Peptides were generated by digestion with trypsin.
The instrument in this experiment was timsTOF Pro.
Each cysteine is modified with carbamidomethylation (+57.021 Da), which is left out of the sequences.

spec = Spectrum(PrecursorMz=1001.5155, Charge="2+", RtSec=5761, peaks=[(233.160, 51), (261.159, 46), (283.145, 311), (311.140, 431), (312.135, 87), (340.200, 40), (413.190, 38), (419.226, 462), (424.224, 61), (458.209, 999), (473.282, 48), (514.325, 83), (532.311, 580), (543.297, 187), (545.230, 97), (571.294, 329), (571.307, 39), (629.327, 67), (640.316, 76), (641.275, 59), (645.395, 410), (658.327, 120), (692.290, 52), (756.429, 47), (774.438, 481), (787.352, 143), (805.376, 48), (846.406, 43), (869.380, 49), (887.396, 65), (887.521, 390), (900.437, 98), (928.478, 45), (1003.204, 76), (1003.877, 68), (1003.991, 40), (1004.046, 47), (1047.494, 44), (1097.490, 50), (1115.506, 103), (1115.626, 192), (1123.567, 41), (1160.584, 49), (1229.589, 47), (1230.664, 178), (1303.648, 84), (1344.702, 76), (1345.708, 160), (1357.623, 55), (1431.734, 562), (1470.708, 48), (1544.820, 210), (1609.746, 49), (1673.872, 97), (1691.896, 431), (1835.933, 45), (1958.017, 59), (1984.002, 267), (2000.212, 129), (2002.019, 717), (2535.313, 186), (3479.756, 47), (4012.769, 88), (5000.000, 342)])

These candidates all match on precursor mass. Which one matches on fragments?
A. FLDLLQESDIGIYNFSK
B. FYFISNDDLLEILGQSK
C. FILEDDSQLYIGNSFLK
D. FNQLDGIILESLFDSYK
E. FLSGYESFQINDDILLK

Choice B (FYFISNDDLLEILGQSK). Tally of matched b and y ions: 3 for A, 19 for B, 1 for C, 0 for D and 1 for E.

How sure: 0.99
Ion assignments:
261.159 → int(FI)
283.145 → a2+
311.140 → b2+
419.226 → y4+
424.224 → int(YFI)
458.209 → b3+
532.311 → y5+
543.297 → a4+
571.294 → b4+
640.316 → b5-H2O+
645.395 → y6+
658.327 → b5+
756.429 → y7-H2O+
774.438 → y7+
869.380 → b7-H2O+
887.396 → b7+
887.521 → y8+
1097.490 → b9-H2O+
1115.506 → b9+
1115.626 → y10+
1230.664 → y11+
1344.702 → y12+
1357.623 → b11+
1431.734 → y13+
1470.708 → b12+
1544.820 → y14+
1673.872 → y15-H2O+
1691.896 → y15+
2002.019 → precursor+